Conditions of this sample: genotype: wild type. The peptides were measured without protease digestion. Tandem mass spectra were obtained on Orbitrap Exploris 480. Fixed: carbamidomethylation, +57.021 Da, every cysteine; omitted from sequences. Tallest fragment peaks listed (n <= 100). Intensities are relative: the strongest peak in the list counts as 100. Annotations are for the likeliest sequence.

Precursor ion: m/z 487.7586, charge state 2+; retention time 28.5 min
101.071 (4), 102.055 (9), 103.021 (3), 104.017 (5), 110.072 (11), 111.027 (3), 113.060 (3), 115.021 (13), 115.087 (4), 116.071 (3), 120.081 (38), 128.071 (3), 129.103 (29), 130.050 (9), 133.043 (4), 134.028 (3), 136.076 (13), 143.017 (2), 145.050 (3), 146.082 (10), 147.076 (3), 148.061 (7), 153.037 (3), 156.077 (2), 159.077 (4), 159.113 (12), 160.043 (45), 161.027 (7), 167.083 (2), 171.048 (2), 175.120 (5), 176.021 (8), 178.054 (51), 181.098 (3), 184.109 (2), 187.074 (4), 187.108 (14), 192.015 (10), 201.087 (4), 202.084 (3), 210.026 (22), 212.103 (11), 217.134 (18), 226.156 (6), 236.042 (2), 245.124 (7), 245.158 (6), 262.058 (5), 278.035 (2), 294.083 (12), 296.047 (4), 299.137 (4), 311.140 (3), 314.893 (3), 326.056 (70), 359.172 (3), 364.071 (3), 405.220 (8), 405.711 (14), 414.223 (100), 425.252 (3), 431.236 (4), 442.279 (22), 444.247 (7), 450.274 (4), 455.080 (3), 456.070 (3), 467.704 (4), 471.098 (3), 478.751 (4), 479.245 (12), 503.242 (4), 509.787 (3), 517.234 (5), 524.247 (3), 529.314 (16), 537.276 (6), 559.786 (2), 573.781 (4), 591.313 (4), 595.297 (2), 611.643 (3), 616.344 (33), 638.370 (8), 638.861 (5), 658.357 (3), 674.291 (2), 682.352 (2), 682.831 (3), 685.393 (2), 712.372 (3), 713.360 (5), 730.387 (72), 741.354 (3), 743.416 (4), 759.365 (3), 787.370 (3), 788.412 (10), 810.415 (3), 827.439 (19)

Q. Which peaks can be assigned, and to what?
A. 414.223 y8^2 | 730.387 y7 | 120.081 F immonium | 616.344 y6 | 442.279 y4 | 827.439 y8 | 217.134 a2 | 529.314 y5 | 405.711 y8-NH3^2 | 479.245 p-NH3^2 | 405.220 y8-H2O^2 | 175.120 y1 | 713.360 y7-NH3 | 299.137 int PNS | 478.751 p-H2O^2 | 810.415 y8-NH3 | 712.372 y7-H2O | 359.172 b3 | 425.252 y4-NH3

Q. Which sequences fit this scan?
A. FPNSSPGLR, very strong

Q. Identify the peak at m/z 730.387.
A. m/z 730.387: y7, the last 7 residues (NSSPGLR), charge 1+.